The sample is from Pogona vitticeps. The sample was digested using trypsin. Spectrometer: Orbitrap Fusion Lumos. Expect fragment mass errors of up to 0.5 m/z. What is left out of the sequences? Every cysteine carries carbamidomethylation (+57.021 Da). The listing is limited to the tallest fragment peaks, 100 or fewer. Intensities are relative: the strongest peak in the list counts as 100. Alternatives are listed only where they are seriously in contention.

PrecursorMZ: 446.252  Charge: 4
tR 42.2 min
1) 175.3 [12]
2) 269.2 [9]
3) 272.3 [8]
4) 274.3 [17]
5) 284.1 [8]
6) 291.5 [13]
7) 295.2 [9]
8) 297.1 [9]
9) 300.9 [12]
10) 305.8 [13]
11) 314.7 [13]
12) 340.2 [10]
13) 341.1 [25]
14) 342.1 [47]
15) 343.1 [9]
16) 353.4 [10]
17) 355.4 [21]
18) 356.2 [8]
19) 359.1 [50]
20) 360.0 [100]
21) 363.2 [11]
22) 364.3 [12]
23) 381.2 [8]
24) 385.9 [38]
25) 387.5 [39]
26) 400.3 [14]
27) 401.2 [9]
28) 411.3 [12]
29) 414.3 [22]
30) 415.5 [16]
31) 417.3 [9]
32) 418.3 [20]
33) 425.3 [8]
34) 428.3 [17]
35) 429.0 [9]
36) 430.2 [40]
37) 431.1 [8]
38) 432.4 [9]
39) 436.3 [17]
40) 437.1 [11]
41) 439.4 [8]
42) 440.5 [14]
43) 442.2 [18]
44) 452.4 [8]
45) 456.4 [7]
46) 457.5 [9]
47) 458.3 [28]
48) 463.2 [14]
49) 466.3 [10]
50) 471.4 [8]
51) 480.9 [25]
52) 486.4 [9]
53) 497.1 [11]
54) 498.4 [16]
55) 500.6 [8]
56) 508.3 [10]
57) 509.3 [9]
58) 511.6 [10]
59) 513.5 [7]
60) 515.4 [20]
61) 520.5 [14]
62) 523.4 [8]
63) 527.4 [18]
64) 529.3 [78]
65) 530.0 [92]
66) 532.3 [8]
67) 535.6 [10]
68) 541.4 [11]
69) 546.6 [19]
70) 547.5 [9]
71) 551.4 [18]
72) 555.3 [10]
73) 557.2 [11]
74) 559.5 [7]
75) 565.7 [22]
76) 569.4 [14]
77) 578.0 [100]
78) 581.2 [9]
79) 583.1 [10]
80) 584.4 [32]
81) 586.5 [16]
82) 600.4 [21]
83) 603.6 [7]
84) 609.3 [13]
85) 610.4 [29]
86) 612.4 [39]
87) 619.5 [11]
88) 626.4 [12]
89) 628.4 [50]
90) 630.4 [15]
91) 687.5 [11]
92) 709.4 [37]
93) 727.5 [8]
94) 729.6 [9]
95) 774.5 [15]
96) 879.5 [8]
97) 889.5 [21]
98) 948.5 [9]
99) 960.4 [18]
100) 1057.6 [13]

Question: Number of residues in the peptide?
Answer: Its length is 17 residues.

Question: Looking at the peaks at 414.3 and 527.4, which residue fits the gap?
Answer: The match is leucine or isoleucine (L/I): gap 113.1, residue mass 113.1.

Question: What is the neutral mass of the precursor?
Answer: 1780.979 Da; that is (m/z − 1.00728) times 4.

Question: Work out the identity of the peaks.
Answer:
175.3  y1
272.3  y2
359.1  y3
458.3  y4
586.5  y5
687.5  y6
774.5  y7
889.5  y8
480.9  y9 2+
1057.6  y10
529.3  y10 2+
578.0  y11 2+
385.9  y11 3+
414.3  b4
527.4  b5
314.7  b6 2+
363.2  b7 2+
610.4  b6-H2O
600.4  a6
628.4  b6 or y12 2+

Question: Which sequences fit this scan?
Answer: SGIRLTPPADSTKVSPR
Confidence: 99%

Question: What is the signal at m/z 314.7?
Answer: m/z 314.7, ion b6 2+, the first 6 residues (SGIRLT), charge 2+.

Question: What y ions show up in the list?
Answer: y1, y2, y3, y4, y5, y6, y7, y8, y9, y10 and y11.

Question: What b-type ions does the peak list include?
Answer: b4, b5, b6 and b7.

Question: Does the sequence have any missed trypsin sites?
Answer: Missed cleavages: 2; C-terminal to R4 and K13.